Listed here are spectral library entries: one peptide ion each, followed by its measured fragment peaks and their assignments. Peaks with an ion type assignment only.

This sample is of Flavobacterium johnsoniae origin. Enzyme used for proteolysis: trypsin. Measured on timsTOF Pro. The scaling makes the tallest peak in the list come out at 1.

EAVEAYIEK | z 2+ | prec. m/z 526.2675
904.473  0.04 = y8-H2O
851.444  0.38 = y7
752.384  1.00 = y6
734.373  0.37 = y6-H2O
645.291  0.03 = b6-H2O
623.339  0.51 = y5
552.302  0.47 = y4
482.227  0.12 = b5-H2O
463.219  0.05 = internal VEAY
411.183  0.07 = b4-H2O
406.197  0.05 = internal YIE
389.243  0.26 = y3
282.143  0.08 = b3-H2O
276.154  0.07 = y2
Conf.: secure

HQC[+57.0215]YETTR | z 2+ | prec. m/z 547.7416
1094.472  1.00 = precursor
957.417  0.64 = y7
939.415  0.05 = y7-H2O
829.349  0.54 = y6
669.309  0.09 = y5
539.229  0.01 = precursor-NH3++
377.217  0.04 = y3
360.191  0.04 = y3-NH3
266.126  0.03 = b2
Conf.: probable

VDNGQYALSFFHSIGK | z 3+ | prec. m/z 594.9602
1683.818  0.70 = y15
1568.796  0.26 = y14
1269.675  0.59 = y11
1106.591  0.58 = y10
1035.564  0.65 = y9
922.477  1.00 = y8
835.460  0.31 = y7
727.876  0.22 = y13++
690.368  0.18 = y12-H2O++
688.374  0.36 = y6
589.294  0.11 = precursor-NH3+++
541.309  0.42 = y5
368.158  0.14 = b4-H2O
363.166  0.11 = internal QYA
Conf.: probable

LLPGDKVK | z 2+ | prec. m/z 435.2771
756.459  0.03 = y7
643.375  1.00 = y6
625.360  0.14 = y6-H2O
546.327  0.29 = y5
528.313  0.01 = y5-H2O
497.272  0.22 = internal PGDKV
489.305  0.05 = y4
374.279  0.02 = y3
313.685  0.03 = y6-NH3++
270.112  0.03 = internal PGD
Conf.: secure

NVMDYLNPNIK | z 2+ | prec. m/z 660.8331
1107.543  0.97 = y9
976.515  0.95 = y8
861.492  0.23 = y7
833.343  0.05 = b7-NH3
698.421  0.56 = y6
585.334  0.46 = y5
554.280  0.07 = y9++
471.295  1.00 = y4
410.139  0.13 = internal MDY
374.234  0.06 = y3
345.155  0.06 = b3
Conf.: secure